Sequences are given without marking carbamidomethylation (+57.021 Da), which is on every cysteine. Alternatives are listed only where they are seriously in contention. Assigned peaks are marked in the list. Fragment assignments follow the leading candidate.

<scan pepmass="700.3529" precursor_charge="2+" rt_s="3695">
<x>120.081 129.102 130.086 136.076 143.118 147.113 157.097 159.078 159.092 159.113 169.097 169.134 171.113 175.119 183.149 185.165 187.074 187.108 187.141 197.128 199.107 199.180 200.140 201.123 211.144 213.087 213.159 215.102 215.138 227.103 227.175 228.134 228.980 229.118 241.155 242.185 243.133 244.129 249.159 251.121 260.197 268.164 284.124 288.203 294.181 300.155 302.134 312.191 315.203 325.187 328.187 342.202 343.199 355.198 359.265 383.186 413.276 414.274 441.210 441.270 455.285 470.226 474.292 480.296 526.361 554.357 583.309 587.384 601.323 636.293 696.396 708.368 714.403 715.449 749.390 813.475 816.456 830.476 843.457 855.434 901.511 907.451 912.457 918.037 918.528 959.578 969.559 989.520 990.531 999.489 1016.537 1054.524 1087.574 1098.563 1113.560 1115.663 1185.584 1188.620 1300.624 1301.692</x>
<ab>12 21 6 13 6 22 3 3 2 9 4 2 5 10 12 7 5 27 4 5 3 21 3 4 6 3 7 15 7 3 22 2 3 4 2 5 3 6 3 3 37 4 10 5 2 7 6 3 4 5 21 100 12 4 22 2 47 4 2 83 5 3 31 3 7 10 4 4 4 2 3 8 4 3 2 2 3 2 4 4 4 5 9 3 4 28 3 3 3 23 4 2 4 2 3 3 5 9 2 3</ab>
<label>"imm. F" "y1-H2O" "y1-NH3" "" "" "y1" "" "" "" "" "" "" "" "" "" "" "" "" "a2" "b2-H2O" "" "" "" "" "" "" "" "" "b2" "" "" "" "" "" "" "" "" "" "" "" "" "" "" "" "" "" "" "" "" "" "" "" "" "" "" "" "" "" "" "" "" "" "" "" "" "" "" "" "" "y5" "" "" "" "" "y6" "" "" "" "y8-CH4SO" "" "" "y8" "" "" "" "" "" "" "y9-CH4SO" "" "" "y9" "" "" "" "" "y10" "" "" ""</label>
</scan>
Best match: LTMFSAIDNLM(+15.99)K - probable, 90%
Modifications: oxidation on M11 | Precursor error: +1.8 ppm | Share of listed intensity explained: 11% | Bond coverage: 6 of 11 | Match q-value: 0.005

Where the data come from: Conditions of this sample: organism: Metallosphaera javensis; material: whole cells; treatment: none (host monoculture). The proteins had been digested by trypsin. The measurements used Orbitrap Exploris 480 as the mass spectrometer and HCD for fragmentation.